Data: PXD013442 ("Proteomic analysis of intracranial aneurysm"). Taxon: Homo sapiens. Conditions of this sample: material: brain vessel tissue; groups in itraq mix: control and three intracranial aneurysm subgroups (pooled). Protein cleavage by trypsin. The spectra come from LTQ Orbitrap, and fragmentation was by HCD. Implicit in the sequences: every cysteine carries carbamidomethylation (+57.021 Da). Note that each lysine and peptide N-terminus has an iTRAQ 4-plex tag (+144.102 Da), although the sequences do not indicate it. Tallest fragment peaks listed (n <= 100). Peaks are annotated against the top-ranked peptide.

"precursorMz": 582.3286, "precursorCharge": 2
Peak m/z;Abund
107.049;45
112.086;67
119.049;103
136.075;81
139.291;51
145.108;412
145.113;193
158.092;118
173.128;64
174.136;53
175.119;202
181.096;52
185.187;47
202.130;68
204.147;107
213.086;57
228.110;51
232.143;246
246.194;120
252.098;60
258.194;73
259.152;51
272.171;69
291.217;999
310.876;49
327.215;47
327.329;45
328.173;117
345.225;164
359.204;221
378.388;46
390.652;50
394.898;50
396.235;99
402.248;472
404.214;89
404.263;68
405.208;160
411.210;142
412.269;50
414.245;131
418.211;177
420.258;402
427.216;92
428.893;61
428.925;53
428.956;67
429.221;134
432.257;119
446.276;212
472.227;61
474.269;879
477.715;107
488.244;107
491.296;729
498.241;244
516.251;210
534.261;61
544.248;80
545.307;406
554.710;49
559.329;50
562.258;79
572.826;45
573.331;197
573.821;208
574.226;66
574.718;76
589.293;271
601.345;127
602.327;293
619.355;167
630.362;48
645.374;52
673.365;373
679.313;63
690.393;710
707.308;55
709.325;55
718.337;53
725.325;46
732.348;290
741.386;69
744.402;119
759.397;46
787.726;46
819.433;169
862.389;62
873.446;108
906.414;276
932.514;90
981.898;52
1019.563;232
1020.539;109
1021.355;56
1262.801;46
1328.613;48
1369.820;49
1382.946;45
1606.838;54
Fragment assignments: 291.22 [y1 +K] | 420.26 [y2 +E] | 491.30 [y3 +A] | 619.36 [y4 +Q] | 690.39 [y5 +A] | 819.43 [y6 +E] | 932.51 [y7 +L] | 232.14 [b1 +S] | 345.23 [b2 +L] | 474.27 [b3 +E] | 545.31 [b4 +A] | 673.37 [b5 +Q] | 744.40 [b6 +A] | 873.45 [b7 +E] | 402.25 [y2-H2O] | 601.35 [y4-H2O] | 602.33 [y4-NH3] | 327.22 [b2-H2O] | 204.15 [a1] | 446.28 [a3] | 645.37 [a5] | 573.33 [parent-H2O++] | 573.82 [parent-NH3++]
Top candidate: SLEAQAEK [very high]
Modified residues: only the fixed ones
Molecular formula: C44[13C]6H86N12[15N]2O17
Mass error: -0.9 ppm
Share of listed intensity explained: 50%
Bonds covered: 7 of 7
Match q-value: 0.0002
Precursor neutral mass: 1162.643 Da
Residues whose order the peaks leave open: none